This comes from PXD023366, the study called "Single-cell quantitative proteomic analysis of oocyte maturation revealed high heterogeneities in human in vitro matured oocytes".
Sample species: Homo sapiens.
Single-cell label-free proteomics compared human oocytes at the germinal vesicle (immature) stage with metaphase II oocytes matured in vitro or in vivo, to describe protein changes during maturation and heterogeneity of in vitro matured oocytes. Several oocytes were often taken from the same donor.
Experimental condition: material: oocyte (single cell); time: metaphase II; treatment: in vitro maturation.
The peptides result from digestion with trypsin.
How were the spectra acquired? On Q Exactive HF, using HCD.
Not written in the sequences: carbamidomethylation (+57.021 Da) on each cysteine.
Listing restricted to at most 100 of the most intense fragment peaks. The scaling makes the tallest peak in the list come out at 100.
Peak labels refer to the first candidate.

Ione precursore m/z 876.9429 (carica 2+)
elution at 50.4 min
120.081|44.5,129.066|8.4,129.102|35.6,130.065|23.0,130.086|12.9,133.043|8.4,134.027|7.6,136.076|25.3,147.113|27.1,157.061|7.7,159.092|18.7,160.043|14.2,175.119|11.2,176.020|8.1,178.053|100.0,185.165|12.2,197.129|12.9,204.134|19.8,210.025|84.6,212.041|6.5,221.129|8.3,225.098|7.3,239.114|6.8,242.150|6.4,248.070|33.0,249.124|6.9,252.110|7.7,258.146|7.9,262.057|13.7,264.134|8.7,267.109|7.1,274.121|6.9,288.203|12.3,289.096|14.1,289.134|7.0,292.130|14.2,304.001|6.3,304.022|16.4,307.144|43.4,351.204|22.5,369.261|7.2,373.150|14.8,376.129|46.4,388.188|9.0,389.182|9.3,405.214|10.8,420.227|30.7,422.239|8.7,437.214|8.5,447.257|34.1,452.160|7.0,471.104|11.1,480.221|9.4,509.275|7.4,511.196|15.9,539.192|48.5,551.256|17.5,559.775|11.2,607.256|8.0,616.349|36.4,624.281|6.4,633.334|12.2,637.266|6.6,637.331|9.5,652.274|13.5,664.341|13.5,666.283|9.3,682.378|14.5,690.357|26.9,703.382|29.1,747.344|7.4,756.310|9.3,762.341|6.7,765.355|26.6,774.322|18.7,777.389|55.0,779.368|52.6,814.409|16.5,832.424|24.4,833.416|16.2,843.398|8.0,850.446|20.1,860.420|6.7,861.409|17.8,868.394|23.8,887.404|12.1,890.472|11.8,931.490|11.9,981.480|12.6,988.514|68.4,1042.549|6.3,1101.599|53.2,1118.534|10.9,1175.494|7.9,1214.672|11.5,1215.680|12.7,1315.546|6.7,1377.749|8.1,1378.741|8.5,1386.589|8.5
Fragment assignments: 147.11 (y1) | 307.14 (y2) | 420.23 (y3) | 616.35 (y5) | 703.38 (y6) | 832.42 (y7) | 931.49 (y8) | 988.51 (y9) | 1101.60 (y10) | 1214.67 (y11) | 1377.75 (y12) | 833.42 (y14^2) | 248.07 (b2) | 376.13 (b3) | 539.19 (b4) | 652.27 (b5) | 765.36 (b6) | 129.10 (y1-H2O) | 130.09 (y1-NH3) | 289.13 (y2-H2O) | 814.41 (y7-H2O) | 747.34 (b6-H2O) | 511.20 (a4) | 624.28 (a5) | 405.21 (internal QYI) | 452.16 (internal CQY) | 133.04 (immonium C(cam)) | 136.08 (immonium Y) | 1215.68 (y11 isotope) | 1378.74 (y12 isotope)
Ranked matches:
1. SCQYILGVESPVICK [near certain]
Elemental formula: C76H125N19O24S2
Matched intensity: 39%
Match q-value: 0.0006
Organism: Homo sapiens
Observed mass: 1751.871 Da
Cleavage: one end was not made by the enzyme
Order taken from the database: P11-V12